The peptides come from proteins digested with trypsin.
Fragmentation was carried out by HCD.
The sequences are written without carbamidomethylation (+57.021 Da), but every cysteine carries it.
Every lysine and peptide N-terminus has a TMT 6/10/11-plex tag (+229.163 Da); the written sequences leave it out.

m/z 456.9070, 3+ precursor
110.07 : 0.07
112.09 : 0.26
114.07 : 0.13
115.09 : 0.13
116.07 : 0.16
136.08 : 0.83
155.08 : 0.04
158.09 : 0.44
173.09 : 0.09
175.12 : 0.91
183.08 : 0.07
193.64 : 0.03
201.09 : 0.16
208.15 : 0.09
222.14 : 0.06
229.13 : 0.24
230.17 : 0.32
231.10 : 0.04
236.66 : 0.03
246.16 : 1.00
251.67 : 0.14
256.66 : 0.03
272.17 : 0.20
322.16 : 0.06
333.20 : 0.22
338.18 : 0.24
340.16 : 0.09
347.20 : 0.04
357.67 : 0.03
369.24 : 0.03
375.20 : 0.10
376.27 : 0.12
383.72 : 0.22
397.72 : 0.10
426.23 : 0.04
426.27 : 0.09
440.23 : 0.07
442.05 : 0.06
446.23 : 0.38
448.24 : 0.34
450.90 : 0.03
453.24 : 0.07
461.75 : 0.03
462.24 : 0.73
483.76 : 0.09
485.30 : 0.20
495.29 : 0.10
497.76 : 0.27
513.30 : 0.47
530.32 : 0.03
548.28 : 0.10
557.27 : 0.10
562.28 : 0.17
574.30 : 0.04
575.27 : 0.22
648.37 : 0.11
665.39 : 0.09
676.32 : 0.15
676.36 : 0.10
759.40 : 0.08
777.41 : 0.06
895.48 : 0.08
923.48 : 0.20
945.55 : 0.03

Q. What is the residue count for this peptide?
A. A total of 10 residues.

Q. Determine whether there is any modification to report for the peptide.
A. The answer is no.

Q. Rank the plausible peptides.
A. {"RGSYTEAEAR": 0.99}

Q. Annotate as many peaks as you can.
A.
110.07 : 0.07 unassigned
112.09 : 0.26 imm R-17
114.07 : 0.13 unassigned
115.09 : 0.13 unassigned
116.07 : 0.16 unassigned
136.08 : 0.83 imm Y
155.08 : 0.04 unassigned
158.09 : 0.44 y_1-17
173.09 : 0.09 EA-28 internal
175.12 : 0.91 y_1
183.08 : 0.07 EA-18 internal
193.64 : 0.03 b_1(2+)
201.09 : 0.16 EA internal
208.15 : 0.09 unassigned
222.14 : 0.06 unassigned
229.13 : 0.24 y_2-17
230.17 : 0.32 intact tag
231.10 : 0.04 TE internal
236.66 : 0.03 unassigned
246.16 : 1.00 y_2
251.67 : 0.14 unassigned
256.66 : 0.03 b_3-18(2+)
272.17 : 0.20 unassigned
322.16 : 0.06 unassigned
333.20 : 0.22 unassigned
338.18 : 0.24 unassigned
340.16 : 0.09 unassigned
347.20 : 0.04 b_4(2+)
357.67 : 0.03 unassigned
369.24 : 0.03 unassigned
375.20 : 0.10 y_3
376.27 : 0.12 unassigned
383.72 : 0.22 unassigned
397.72 : 0.10 b_5(2+)
426.23 : 0.04 unassigned
426.27 : 0.09 b_2-17
440.23 : 0.07 unassigned
442.05 : 0.06 unassigned
446.23 : 0.38 y_4
448.24 : 0.34 unassigned
450.90 : 0.03 parent-18(3+)
453.24 : 0.07 b_6-18(2+)
461.75 : 0.03 unassigned
462.24 : 0.73 b_6(2+)
483.76 : 0.09 unassigned
485.30 : 0.20 unassigned
495.29 : 0.10 unassigned
497.76 : 0.27 b_7(2+)
513.30 : 0.47 b_3-17
530.32 : 0.03 b_3
548.28 : 0.10 unassigned
557.27 : 0.10 y_5-18
562.28 : 0.17 b_8(2+)
574.30 : 0.04 unassigned
575.27 : 0.22 y_5
648.37 : 0.11 unassigned
665.39 : 0.09 unassigned
676.32 : 0.15 y_6
676.36 : 0.10 b_4-17
759.40 : 0.08 unassigned
777.41 : 0.06 b_5-17
895.48 : 0.08 a_6
923.48 : 0.20 b_6
945.55 : 0.03 unassigned